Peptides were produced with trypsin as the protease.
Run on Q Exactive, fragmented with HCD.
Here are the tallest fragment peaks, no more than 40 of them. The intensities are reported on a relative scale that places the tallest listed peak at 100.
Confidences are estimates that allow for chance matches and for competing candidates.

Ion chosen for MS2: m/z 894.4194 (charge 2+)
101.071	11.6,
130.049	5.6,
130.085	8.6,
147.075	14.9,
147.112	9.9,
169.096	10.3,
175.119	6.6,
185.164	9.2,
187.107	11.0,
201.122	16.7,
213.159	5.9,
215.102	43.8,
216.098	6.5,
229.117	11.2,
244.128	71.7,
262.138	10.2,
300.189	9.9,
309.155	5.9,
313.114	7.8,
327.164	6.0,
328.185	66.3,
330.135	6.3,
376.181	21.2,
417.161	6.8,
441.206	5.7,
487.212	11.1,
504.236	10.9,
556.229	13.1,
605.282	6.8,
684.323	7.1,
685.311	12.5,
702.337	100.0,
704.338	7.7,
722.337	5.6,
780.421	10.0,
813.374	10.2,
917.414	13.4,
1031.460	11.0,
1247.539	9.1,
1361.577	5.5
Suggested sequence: VDIVDSQNSQPTQNDK, confident
Chemical formula: C72H118N22O31 | Monoisotopic mass: 1786.8333 Da | Error: -5.1 ppm | Measured neutral mass: 1786.824 Da
Assigned peaks: y1 = 147.112; y2 = 262.138; y3 = 376.181; y4 = 504.236; y5 = 605.282; y6 = 702.337; y8 = 917.414; y9 = 1031.460; y12 = 1361.577; b2 = 215.102; b3 = 328.185; y1-NH3 = 130.085; y2-H2O = 244.128; y4-NH3 = 487.212; y6-H2O = 684.323; y6-NH3 = 685.311; y7-NH3 = 813.374; a2 = 187.107; a3 = 300.189; IV-CO internal = 185.164; DI-CO internal = 201.122; IV internal = 213.159; SQ internal = 216.098; DI internal = 229.117; QPT-H2O internal = 309.155; QPT internal = 327.164; SQN internal = 330.135; PTQN internal = 441.206; PTQND internal = 556.229; immonium Q = 101.071